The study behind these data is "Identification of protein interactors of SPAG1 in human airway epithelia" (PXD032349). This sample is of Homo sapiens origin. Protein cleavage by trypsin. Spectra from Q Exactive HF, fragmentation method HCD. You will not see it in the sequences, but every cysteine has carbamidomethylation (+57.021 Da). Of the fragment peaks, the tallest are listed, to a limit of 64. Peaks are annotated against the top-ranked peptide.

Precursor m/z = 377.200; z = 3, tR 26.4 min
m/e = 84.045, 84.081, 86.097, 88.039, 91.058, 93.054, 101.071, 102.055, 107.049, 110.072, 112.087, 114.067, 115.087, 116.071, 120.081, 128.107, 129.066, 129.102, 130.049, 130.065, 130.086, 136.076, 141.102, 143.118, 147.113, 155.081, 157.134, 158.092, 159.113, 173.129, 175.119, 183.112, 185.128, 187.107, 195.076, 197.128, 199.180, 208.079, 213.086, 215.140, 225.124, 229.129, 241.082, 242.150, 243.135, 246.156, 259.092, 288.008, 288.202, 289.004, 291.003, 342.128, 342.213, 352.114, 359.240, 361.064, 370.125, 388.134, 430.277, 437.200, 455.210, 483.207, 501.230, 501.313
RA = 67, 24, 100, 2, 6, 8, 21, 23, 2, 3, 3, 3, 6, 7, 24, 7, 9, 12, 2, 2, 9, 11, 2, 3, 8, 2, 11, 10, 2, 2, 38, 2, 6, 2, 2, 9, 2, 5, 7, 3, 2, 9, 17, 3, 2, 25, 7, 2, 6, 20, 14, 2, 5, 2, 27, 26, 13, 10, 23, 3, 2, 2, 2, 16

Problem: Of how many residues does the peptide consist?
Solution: Peptide length = 10 residues.

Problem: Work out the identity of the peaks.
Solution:
175.119 → y1 +R
246.156 → y2 +A
359.240 → y3 +L
430.277 → y4 +A
501.313 → y5 +A
259.092 → b2 +EE
388.134 → b3 +E
158.092 → y1-NH3
229.129 → y2-NH3
342.213 → y3-NH3
241.082 → b2-H2O
370.125 → b3-H2O
483.207 → b4-H2O
102.055 → a1
157.134 → int AL-CO
185.128 → int AL
215.140 → int EL-CO
225.124 → int EL-H2O
242.150 → int LQ
243.135 → int EL
84.045 → immonium E-H2O
86.097 → immonium L/I
101.071 → immonium Q
112.087 → immonium R-NH3

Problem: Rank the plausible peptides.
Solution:
  EEELQAALAR - 99%

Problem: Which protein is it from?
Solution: Myosin-11 (MYH11, P35749), residues 1089 to 1098 (shared; other genes: 2).

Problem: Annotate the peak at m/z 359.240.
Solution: m/z 359.240, ion y3, the last 3 residues (LAR), charge 1+.